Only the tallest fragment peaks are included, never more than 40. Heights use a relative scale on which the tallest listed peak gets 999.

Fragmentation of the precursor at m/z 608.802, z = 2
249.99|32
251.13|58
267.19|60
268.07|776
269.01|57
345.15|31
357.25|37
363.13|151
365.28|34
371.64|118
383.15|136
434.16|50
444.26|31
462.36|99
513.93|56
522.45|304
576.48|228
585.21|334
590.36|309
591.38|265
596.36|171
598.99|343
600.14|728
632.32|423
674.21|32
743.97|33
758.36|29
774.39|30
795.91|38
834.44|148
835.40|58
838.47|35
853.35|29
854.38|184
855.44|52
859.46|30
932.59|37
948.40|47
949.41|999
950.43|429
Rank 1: ISR(+6.02)PGDSDDSR(+6.02)
Confidence: 75%
Fragment annotation:
y2-NH3	251.13
y2	268.07
b3-H2O	345.15
b3	363.13
y3	383.15
y5	585.21
prec-H2O++	600.14
b6	632.32
b8	834.44
b8 iso1	835.40
y8	854.38
y8 iso1	855.44
b9	949.41
b9 iso1	950.43

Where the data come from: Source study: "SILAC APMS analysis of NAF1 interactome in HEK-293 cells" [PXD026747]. The sample derives from Homo sapiens. Recorded for this sample: strain: Flp-In T-REx 293; material: cells; time: 3 h induction. Digestion enzyme: trypsin. MS instrument: LTQ Orbitrap Elite. The fragment scans are low resolution (about ±0.5 m/z).